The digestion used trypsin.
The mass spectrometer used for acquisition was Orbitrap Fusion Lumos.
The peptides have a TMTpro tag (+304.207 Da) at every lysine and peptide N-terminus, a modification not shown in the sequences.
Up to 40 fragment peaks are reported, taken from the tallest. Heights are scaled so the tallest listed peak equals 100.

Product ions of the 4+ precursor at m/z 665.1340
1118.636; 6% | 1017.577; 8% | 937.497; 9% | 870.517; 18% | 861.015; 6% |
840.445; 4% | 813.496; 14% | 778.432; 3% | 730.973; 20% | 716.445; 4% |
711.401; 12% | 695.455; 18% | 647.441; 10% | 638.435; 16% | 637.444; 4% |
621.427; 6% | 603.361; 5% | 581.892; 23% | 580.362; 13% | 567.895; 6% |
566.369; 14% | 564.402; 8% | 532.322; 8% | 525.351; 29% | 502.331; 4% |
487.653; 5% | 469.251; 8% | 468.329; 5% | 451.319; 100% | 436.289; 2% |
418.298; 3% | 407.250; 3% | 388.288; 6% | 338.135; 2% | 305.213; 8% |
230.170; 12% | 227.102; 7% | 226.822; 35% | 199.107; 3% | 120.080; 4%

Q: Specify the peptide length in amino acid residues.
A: It contains 15 residues.

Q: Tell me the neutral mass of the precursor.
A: Result 2656.507 Da; calc: (m/z − 1.00728) × 4.

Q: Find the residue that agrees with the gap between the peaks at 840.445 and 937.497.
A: Subtraction gives 97.052, which matches the residue mass of proline (P) (97.053).

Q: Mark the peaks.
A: 451.319: y_1, 525.351: b_4++, 581.892: b_5++, 730.973: b_8++, 695.455: b_7++, 638.435: b_6++, 580.362: y_2, 711.401: y_3, 937.497: y_5, 469.251: y_5++, 305.213: cleaved tag, 227.102: internal-EP, 861.015: b_10++, 468.329: b_3++, 840.445: y_4, 199.107: internal-EP-CO

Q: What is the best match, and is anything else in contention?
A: KVVNIINAMEPEMEK
Probability correct: 0.99

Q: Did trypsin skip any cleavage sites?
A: 1 left uncut: after K1.

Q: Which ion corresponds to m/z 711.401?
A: The identity of the m/z 711.401 peak is y_3: the last 3 residues (MEK), charge 1+.

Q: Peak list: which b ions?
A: b3, b4, b5, b6, b7, b8 and b10.